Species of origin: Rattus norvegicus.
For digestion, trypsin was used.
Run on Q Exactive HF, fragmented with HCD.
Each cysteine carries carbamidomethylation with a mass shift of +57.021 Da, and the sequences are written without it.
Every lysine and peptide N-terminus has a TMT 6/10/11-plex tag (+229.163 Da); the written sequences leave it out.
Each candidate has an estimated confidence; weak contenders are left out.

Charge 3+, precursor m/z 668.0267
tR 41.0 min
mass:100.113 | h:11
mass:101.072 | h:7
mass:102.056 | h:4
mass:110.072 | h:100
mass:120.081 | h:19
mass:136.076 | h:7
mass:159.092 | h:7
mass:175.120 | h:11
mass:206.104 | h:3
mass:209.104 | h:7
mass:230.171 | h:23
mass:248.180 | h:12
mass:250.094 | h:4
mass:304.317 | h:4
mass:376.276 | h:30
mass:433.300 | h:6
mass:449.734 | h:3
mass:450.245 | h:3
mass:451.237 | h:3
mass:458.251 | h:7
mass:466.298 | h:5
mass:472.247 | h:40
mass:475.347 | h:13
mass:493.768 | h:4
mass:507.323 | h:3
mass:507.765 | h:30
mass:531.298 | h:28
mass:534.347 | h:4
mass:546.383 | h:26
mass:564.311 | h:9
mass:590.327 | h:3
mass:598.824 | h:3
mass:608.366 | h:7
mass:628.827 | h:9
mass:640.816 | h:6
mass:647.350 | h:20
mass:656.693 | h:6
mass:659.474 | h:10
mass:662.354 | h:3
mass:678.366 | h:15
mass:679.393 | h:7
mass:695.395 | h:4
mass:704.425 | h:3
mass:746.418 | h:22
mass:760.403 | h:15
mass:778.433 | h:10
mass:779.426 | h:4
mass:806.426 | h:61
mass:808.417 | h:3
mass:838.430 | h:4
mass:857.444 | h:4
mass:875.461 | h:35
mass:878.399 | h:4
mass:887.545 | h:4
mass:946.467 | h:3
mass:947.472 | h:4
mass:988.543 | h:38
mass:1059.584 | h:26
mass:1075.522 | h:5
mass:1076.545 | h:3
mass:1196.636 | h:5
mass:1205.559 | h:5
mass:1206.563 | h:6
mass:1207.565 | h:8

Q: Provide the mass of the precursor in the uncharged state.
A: The neutral mass is 2001.058 Da, from (m/z − 1.00728) × 3.

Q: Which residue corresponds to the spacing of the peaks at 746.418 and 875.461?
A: gap=129.043; residue=glutamate (E); residue mass=129.043

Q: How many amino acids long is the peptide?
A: It contains 16 residues.

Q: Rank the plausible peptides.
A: SVDFQHAIEVGSTNIR, 0.99

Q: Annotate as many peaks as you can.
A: 175.120: y1 | 590.327: y5 | 647.350: y6 | 746.418: y7 | 875.461: y8 | 988.543: y9 | 1059.584: y10 | 1196.636: y11 | 598.824: y11^2 | 531.298: b3 | 678.366: b4 | 806.426: b5 | 472.247: b6^2 | 507.765: b7^2 | 564.311: b8^2 | 628.827: b9^2 | 857.444: y8-18 | 778.433: a5 | 662.354: precursor-17^3 | 209.104: internal-HA | 450.245: internal-QHAI | 101.072: immonium Q | 102.056: immonium E | 110.072: immonium H | 120.081: immonium F | 230.171: tag ion

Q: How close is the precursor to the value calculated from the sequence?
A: Referenced to the computed m/z of 668.0234, the error is +5.0 ppm.

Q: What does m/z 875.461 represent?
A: What appears at m/z 875.461 is y8, namely the last 8 residues (EVGSTNIR), charge 1+.